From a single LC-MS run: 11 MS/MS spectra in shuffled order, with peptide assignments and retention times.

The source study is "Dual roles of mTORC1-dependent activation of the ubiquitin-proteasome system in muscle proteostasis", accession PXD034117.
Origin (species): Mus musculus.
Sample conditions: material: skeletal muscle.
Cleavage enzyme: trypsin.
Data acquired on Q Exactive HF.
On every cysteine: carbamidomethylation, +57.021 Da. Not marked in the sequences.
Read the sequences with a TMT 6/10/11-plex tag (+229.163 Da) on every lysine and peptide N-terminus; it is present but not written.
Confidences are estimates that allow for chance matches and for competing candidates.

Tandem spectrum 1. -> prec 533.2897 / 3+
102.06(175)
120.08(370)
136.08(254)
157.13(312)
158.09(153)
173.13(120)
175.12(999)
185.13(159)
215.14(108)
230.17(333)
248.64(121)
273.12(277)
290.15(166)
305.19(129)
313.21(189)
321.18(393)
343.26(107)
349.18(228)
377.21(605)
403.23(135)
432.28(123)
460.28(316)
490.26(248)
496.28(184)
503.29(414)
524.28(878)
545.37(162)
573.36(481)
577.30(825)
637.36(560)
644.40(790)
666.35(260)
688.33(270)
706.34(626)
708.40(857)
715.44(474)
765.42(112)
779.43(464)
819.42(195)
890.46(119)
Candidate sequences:
- M[+15.9949]FLAALESSLDR (99%)
Peak annotations:
102.06(175) [immonium E]
120.08(370) [immonium F]
136.08(254) [n/a]
157.13(312) [int. LA-CO]
158.09(153) [y1-NH3]
173.13(120) [n/a]
175.12(999) [y1]
185.13(159) [int. LA]
215.14(108) [n/a]
230.17(333) [whole tag]
248.64(121) [n/a]
273.12(277) [y2-NH3]
290.15(166) [y2]
305.19(129) [n/a]
313.21(189) [n/a]
321.18(393) [n/a]
343.26(107) [n/a]
349.18(228) [n/a]
377.21(605) [b1]
403.23(135) [y3]
432.28(123) [n/a]
460.28(316) [b2-CH4SO]
490.26(248) [y4]
496.28(184) [a2]
503.29(414) [n/a]
524.28(878) [b2]
545.37(162) [n/a]
573.36(481) [b3-CH4SO]
577.30(825) [y5]
637.36(560) [b3]
644.40(790) [b4-CH4SO]
666.35(260) [n/a]
688.33(270) [y6-H2O]
706.34(626) [y6]
708.40(857) [b4]
715.44(474) [b5-CH4SO]
765.42(112) [n/a]
779.43(464) [b5]
819.42(195) [y7]
890.46(119) [y8]
Retention time: 87.3 min

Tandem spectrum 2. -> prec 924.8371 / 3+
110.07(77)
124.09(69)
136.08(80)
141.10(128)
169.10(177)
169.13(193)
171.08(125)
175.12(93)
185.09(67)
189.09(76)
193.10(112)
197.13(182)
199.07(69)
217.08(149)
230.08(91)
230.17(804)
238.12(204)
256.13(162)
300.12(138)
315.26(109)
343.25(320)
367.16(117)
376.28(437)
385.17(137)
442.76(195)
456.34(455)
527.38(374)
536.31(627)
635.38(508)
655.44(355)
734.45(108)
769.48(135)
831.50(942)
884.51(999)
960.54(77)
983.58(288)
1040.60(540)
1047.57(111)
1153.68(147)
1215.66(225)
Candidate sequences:
- IIAQNDVGLSETSPASEPVVCK (99%)
Peak annotations:
110.07(77) [n/a]
124.09(69) [n/a]
136.08(80) [n/a]
141.10(128) [int. PA-CO]
169.10(177) [int. PA]
169.13(193) [int. PV-CO]
171.08(125) [int. TS-H2O]
175.12(93) [n/a]
185.09(67) [int. SP]
189.09(76) [int. TS]
193.10(112) [n/a]
197.13(182) [int. PV]
199.07(69) [int. SE-H2O]
217.08(149) [int. SE]
230.08(91) [int. ND]
230.17(804) [whole tag]
238.12(204) [int. SPA-H2O]
256.13(162) [int. SPA]
300.12(138) [n/a]
315.26(109) [a1]
343.25(320) [b1]
367.16(117) [n/a]
376.28(437) [y1]
385.17(137) [int. PASE]
442.76(195) [n/a]
456.34(455) [b2]
527.38(374) [b3]
536.31(627) [y2]
635.38(508) [y3]
655.44(355) [b4]
734.45(108) [y4]
769.48(135) [b5]
831.50(942) [y5]
884.51(999) [b6]
960.54(77) [y6]
983.58(288) [b7]
1040.60(540) [b8]
1047.57(111) [y7]
1153.68(147) [b9]
1215.66(225) [y9]
Retention time: 64.7 min

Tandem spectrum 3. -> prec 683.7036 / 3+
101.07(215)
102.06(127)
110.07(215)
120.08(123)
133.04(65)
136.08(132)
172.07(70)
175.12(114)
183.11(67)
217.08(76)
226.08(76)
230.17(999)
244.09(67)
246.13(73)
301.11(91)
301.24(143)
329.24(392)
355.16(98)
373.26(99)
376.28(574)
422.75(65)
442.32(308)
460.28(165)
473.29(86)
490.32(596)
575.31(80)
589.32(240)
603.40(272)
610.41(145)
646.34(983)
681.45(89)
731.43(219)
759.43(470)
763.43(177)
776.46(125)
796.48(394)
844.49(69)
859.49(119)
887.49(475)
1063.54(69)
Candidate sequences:
- VMEGLQVGNECLNK (99%)
Peak annotations:
101.07(215) [immonium Q]
102.06(127) [immonium E]
110.07(215) [n/a]
120.08(123) [n/a]
133.04(65) [immonium C(cam)]
136.08(132) [n/a]
172.07(70) [int. GN]
175.12(114) [n/a]
183.11(67) [n/a]
217.08(76) [n/a]
226.08(76) [int. NE-H2O]
230.17(999) [whole tag]
244.09(67) [int. NE]
246.13(73) [n/a]
301.11(91) [int. GNE]
301.24(143) [a1]
329.24(392) [b1]
355.16(98) [n/a]
373.26(99) [n/a]
376.28(574) [y1]
422.75(65) [n/a]
442.32(308) [n/a]
460.28(165) [b2]
473.29(86) [y2-NH3]
490.32(596) [y2]
575.31(80) [n/a]
589.32(240) [b3]
603.40(272) [y3]
610.41(145) [n/a]
646.34(983) [b4]
681.45(89) [n/a]
731.43(219) [a5]
759.43(470) [b5]
763.43(177) [y4]
776.46(125) [n/a]
796.48(394) [n/a]
844.49(69) [n/a]
859.49(119) [a6]
887.49(475) [b6]
1063.54(69) [y7]
Retention time: 62.5 min

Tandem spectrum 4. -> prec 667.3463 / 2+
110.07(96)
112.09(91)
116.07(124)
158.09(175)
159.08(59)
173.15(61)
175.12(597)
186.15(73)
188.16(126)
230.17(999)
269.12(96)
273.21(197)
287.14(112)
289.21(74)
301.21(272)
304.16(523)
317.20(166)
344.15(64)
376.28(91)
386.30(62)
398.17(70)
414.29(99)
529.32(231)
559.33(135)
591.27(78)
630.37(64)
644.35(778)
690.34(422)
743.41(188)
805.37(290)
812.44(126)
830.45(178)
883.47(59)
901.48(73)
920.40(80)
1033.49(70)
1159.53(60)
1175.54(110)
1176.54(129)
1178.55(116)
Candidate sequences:
- ALDDVSAEER (99%)
Peak annotations:
110.07(96) [n/a]
112.09(91) [immonium R-NH3]
116.07(124) [n/a]
158.09(175) [y1-NH3]
159.08(59) [int. SA]
173.15(61) [n/a]
175.12(597) [y1]
186.15(73) [n/a]
188.16(126) [n/a]
230.17(999) [whole tag]
269.12(96) [n/a]
273.21(197) [a1]
287.14(112) [y2-NH3]
289.21(74) [n/a]
301.21(272) [b1]
304.16(523) [y2]
317.20(166) [n/a]
344.15(64) [int. LDD]
376.28(91) [n/a]
386.30(62) [a2]
398.17(70) [n/a]
414.29(99) [b2]
529.32(231) [b3]
559.33(135) [n/a]
591.27(78) [y5]
630.37(64) [n/a]
644.35(778) [b4]
690.34(422) [y6]
743.41(188) [b5]
805.37(290) [y7]
812.44(126) [b6-H2O]
830.45(178) [b6]
883.47(59) [b7-H2O]
901.48(73) [b7]
920.40(80) [y8]
1033.49(70) [y9]
1159.53(60) [n/a]
1175.54(110) [n/a]
1176.54(129) [n/a]
1178.55(116) [n/a]
Retention time: 32.9 min

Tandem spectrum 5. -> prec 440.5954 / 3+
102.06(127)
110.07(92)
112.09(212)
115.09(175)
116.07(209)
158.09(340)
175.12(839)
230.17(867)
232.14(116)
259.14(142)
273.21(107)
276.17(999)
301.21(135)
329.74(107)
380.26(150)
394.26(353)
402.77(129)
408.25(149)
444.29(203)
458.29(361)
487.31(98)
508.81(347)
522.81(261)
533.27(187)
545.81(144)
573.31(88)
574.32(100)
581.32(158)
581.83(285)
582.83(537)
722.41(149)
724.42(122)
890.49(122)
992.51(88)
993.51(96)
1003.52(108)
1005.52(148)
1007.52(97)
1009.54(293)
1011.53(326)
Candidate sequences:
- AKEQETR (99%)
Peak annotations:
102.06(127) [immonium E]
110.07(92) [n/a]
112.09(212) [immonium R-NH3]
115.09(175) [n/a]
116.07(209) [n/a]
158.09(340) [y1-NH3]
175.12(839) [y1]
230.17(867) [whole tag]
232.14(116) [n/a]
259.14(142) [y2-NH3]
273.21(107) [a1]
276.17(999) [y2]
301.21(135) [b1]
329.74(107) [b2²⁺]
380.26(150) [n/a]
394.26(353) [b3²⁺]
402.77(129) [n/a]
408.25(149) [n/a]
444.29(203) [n/a]
458.29(361) [b4²⁺]
487.31(98) [int. KE]
508.81(347) [n/a]
522.81(261) [b5²⁺]
533.27(187) [y4]
545.81(144) [n/a]
573.31(88) [n/a]
574.32(100) [n/a]
581.32(158) [n/a]
581.83(285) [n/a]
582.83(537) [n/a]
722.41(149) [n/a]
724.42(122) [n/a]
890.49(122) [n/a]
992.51(88) [n/a]
993.51(96) [n/a]
1003.52(108) [n/a]
1005.52(148) [n/a]
1007.52(97) [n/a]
1009.54(293) [n/a]
1011.53(326) [n/a]
Retention time: 19.8 min

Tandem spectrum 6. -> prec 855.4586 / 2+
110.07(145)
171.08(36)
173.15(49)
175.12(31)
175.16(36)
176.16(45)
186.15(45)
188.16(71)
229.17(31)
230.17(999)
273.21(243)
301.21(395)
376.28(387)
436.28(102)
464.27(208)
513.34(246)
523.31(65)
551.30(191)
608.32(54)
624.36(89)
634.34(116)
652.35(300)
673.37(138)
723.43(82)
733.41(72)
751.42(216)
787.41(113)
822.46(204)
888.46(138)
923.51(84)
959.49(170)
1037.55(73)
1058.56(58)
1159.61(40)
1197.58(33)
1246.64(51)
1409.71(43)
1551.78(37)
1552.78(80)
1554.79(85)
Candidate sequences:
- AYSTVATNCHK (99%)
Peak annotations:
110.07(145) [immonium H]
171.08(36) [n/a]
173.15(49) [n/a]
175.12(31) [n/a]
175.16(36) [n/a]
176.16(45) [n/a]
186.15(45) [n/a]
188.16(71) [n/a]
229.17(31) [n/a]
230.17(999) [whole tag]
273.21(243) [a1]
301.21(395) [b1]
376.28(387) [y1]
436.28(102) [a2]
464.27(208) [b2]
513.34(246) [y2]
523.31(65) [a3]
551.30(191) [b3]
608.32(54) [n/a]
624.36(89) [a4]
634.34(116) [b4-H2O]
652.35(300) [b4]
673.37(138) [y3]
723.43(82) [a5]
733.41(72) [b5-H2O]
751.42(216) [b5]
787.41(113) [y4]
822.46(204) [b6]
888.46(138) [y5]
923.51(84) [b7]
959.49(170) [y6]
1037.55(73) [b8]
1058.56(58) [y7]
1159.61(40) [y8]
1197.58(33) [b9]
1246.64(51) [y9]
1409.71(43) [y10]
1551.78(37) [n/a]
1552.78(80) [n/a]
1554.79(85) [n/a]
Retention time: 28.5 min

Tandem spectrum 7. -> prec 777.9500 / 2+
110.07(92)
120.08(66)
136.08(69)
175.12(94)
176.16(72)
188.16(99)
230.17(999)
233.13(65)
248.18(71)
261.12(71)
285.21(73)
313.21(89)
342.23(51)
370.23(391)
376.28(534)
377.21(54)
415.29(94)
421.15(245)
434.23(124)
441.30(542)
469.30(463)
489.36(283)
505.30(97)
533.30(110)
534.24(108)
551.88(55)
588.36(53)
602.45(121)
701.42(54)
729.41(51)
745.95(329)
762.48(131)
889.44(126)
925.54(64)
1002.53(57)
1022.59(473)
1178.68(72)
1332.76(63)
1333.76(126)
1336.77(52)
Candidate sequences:
- M[+15.9949]GVPYCIIK (90%)
Peak annotations:
110.07(92) [n/a]
120.08(66) [n/a]
136.08(69) [immonium Y]
175.12(94) [n/a]
176.16(72) [n/a]
188.16(99) [n/a]
230.17(999) [whole tag]
233.13(65) [n/a]
248.18(71) [n/a]
261.12(71) [n/a]
285.21(73) [n/a]
313.21(89) [n/a]
342.23(51) [n/a]
370.23(391) [b2-CH4SO]
376.28(534) [y1]
377.21(54) [b1]
415.29(94) [n/a]
421.15(245) [int. PYC]
434.23(124) [b2]
441.30(542) [n/a]
469.30(463) [b3-CH4SO]
489.36(283) [y2]
505.30(97) [a3]
533.30(110) [b3]
534.24(108) [int. PYCI]
551.88(55) [n/a]
588.36(53) [n/a]
602.45(121) [y3]
701.42(54) [n/a]
729.41(51) [b5-CH4SO]
745.95(329) [precursor-CH4SO²⁺]
762.48(131) [y4]
889.44(126) [b6-CH4SO]
925.54(64) [y5]
1002.53(57) [b7-CH4SO]
1022.59(473) [y6]
1178.68(72) [y8]
1332.76(63) [n/a]
1333.76(126) [n/a]
1336.77(52) [n/a]
Retention time: 58.0 min

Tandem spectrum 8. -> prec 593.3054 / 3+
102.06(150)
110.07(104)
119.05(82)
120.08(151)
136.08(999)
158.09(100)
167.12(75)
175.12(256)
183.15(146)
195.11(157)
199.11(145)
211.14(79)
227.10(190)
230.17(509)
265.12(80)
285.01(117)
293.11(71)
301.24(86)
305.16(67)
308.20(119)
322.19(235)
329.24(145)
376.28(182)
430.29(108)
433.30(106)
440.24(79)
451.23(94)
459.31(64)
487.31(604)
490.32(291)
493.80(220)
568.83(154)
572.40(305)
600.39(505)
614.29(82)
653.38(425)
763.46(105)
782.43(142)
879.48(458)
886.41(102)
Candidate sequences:
- VTGLYEGNTYEFR (99%)
Peak annotations:
102.06(150) [immonium E]
110.07(104) [n/a]
119.05(82) [n/a]
120.08(151) [immonium F]
136.08(999) [immonium Y]
158.09(100) [y1-NH3]
167.12(75) [n/a]
175.12(256) [y1]
183.15(146) [n/a]
195.11(157) [n/a]
199.11(145) [n/a]
211.14(79) [n/a]
227.10(190) [n/a]
230.17(509) [whole tag]
265.12(80) [int. TY]
285.01(117) [n/a]
293.11(71) [int. YE]
301.24(86) [a1]
305.16(67) [y2-NH3]
308.20(119) [n/a]
322.19(235) [y2]
329.24(145) [b1]
376.28(182) [n/a]
430.29(108) [b2]
433.30(106) [n/a]
440.24(79) [n/a]
451.23(94) [y3]
459.31(64) [a3]
487.31(604) [b3]
490.32(291) [n/a]
493.80(220) [n/a]
568.83(154) [n/a]
572.40(305) [a4]
600.39(505) [b4]
614.29(82) [y4]
653.38(425) [n/a]
763.46(105) [b5]
782.43(142) [n/a]
879.48(458) [n/a]
886.41(102) [y7]
Retention time: 57.7 min

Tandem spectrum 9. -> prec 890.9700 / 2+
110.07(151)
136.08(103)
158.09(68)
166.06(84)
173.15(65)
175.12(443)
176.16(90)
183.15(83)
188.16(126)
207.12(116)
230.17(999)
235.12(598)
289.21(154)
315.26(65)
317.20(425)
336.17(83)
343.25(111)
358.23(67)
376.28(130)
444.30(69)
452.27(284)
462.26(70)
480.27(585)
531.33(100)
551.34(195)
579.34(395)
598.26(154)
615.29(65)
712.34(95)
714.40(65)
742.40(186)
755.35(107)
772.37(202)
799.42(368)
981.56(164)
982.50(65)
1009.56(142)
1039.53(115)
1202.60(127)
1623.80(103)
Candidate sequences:
- SYVYGPIPHTFDR (99%)
Peak annotations:
110.07(151) [immonium H]
136.08(103) [immonium Y]
158.09(68) [y1-NH3]
166.06(84) [n/a]
173.15(65) [n/a]
175.12(443) [y1]
176.16(90) [n/a]
183.15(83) [n/a]
188.16(126) [n/a]
207.12(116) [int. PH-CO]
230.17(999) [whole tag]
235.12(598) [int. PH]
289.21(154) [a1]
315.26(65) [n/a]
317.20(425) [b1]
336.17(83) [int. PHT]
343.25(111) [n/a]
358.23(67) [n/a]
376.28(130) [n/a]
444.30(69) [n/a]
452.27(284) [a2]
462.26(70) [b2-H2O]
480.27(585) [b2]
531.33(100) [n/a]
551.34(195) [a3]
579.34(395) [b3]
598.26(154) [int. PHTFD]
615.29(65) [n/a]
712.34(95) [n/a]
714.40(65) [a4]
742.40(186) [b4]
755.35(107) [y6-NH3]
772.37(202) [y6]
799.42(368) [b5]
981.56(164) [a7]
982.50(65) [n/a]
1009.56(142) [b7]
1039.53(115) [y9]
1202.60(127) [y10]
1623.80(103) [n/a]
Retention time: 51.8 min

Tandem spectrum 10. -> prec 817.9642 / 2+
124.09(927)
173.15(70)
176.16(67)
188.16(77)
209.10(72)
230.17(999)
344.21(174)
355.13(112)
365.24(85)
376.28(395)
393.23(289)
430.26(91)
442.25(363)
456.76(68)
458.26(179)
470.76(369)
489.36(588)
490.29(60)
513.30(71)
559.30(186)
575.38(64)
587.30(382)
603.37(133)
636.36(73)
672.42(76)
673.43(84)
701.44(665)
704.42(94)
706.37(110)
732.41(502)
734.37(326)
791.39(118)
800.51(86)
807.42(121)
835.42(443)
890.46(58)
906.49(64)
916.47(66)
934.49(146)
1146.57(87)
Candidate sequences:
- NNEFTVPDLK (99%)
Peak annotations:
124.09(927) [n/a]
173.15(70) [n/a]
176.16(67) [n/a]
188.16(77) [n/a]
209.10(72) [n/a]
230.17(999) [whole tag]
344.21(174) [b1]
355.13(112) [n/a]
365.24(85) [n/a]
376.28(395) [y1]
393.23(289) [n/a]
430.26(91) [a2]
442.25(363) [n/a]
456.76(68) [n/a]
458.26(179) [b2]
470.76(369) [n/a]
489.36(588) [y2]
490.29(60) [n/a]
513.30(71) [n/a]
559.30(186) [a3]
575.38(64) [n/a]
587.30(382) [b3]
603.37(133) [n/a]
636.36(73) [n/a]
672.42(76) [n/a]
673.43(84) [n/a]
701.44(665) [y4]
704.42(94) [n/a]
706.37(110) [a4]
732.41(502) [n/a]
734.37(326) [b4]
791.39(118) [n/a]
800.51(86) [y5]
807.42(121) [a5]
835.42(443) [b5]
890.46(58) [n/a]
906.49(64) [a6]
916.47(66) [b6-H2O]
934.49(146) [b6]
1146.57(87) [b8]
Retention time: 61.9 min

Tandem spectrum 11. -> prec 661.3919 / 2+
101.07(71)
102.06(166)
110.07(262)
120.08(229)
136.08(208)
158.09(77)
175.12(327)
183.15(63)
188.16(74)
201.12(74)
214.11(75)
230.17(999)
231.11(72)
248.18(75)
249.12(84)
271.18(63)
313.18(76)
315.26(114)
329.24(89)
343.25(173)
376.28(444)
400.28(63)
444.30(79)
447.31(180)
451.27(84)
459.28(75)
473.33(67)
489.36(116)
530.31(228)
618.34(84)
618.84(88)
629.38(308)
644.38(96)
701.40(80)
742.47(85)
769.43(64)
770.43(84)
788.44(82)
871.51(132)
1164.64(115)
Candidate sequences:
- GTAAVLEYLR (99%)
Peak annotations:
101.07(71) [n/a]
102.06(166) [immonium E]
110.07(262) [n/a]
120.08(229) [n/a]
136.08(208) [immonium Y]
158.09(77) [y1-NH3]
175.12(327) [y1]
183.15(63) [n/a]
188.16(74) [n/a]
201.12(74) [n/a]
214.11(75) [n/a]
230.17(999) [whole tag]
231.11(72) [n/a]
248.18(75) [n/a]
249.12(84) [n/a]
271.18(63) [y2-NH3]
313.18(76) [n/a]
315.26(114) [n/a]
329.24(89) [n/a]
343.25(173) [n/a]
376.28(444) [n/a]
400.28(63) [n/a]
444.30(79) [n/a]
447.31(180) [n/a]
451.27(84) [y3]
459.28(75) [b3]
473.33(67) [n/a]
489.36(116) [n/a]
530.31(228) [b4]
618.34(84) [n/a]
618.84(88) [n/a]
629.38(308) [b5]
644.38(96) [n/a]
701.40(80) [n/a]
742.47(85) [b6]
769.43(64) [n/a]
770.43(84) [n/a]
788.44(82) [n/a]
871.51(132) [b7]
1164.64(115) [n/a]
Retention time: 67.1 min